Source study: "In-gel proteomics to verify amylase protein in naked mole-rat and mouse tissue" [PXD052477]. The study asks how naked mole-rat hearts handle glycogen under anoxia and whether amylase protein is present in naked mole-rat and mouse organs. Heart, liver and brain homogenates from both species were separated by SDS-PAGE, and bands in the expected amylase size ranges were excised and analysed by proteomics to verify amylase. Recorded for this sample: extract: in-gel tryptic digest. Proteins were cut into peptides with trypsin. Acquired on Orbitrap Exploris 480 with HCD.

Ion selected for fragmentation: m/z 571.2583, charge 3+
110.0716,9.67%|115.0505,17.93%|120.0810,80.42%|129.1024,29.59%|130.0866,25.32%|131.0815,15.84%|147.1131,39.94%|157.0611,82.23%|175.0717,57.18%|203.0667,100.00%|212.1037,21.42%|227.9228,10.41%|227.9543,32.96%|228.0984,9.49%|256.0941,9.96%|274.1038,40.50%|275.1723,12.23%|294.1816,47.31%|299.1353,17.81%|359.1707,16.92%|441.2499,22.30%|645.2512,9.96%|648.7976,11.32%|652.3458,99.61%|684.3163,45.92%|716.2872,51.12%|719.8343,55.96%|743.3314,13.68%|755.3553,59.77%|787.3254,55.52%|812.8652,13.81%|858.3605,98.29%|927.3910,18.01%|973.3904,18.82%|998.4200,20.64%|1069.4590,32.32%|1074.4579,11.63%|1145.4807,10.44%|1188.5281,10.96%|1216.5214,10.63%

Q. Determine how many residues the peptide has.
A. Residue count: 15.

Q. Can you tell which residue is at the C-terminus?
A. It is lysine (K).

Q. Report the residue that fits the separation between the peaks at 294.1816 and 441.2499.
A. A difference of 147.0683 is observed; it matches phenylalanine (F), residue mass 147.0684.

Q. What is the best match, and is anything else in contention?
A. SDAAAEREDDPNFFK
Chance of being right: 0.99
Other contenders: n/a

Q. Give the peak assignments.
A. 120.0810 imm(F) | 129.1024 y_1-H2O | 130.0866 y_1-NH3 | 147.1131 y_1 | 175.0717 a_2 | 203.0667 b_2 | 212.1037 internal PN | 256.0941 b_3-H2O | 274.1038 b_3 | 294.1816 y_2 | 359.1707 internal PNF | 441.2499 y_3 | 648.7976 y_10(2+) | 652.3458 y_5 | 684.3163 y_11(2+) | 719.8343 y_12(2+) | 755.3553 y_13(2+) | 812.8652 y_14(2+)

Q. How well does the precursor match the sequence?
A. The calculated m/z equals 571.2568; accordingly, the error equals +2.6 ppm.

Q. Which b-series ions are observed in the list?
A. b2 and b3.

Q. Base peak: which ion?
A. The annotation at m/z 203.0667 is b_2, which stands for the first 2 residues (SD), charge 1+.

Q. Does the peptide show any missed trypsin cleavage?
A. 1 (after R7).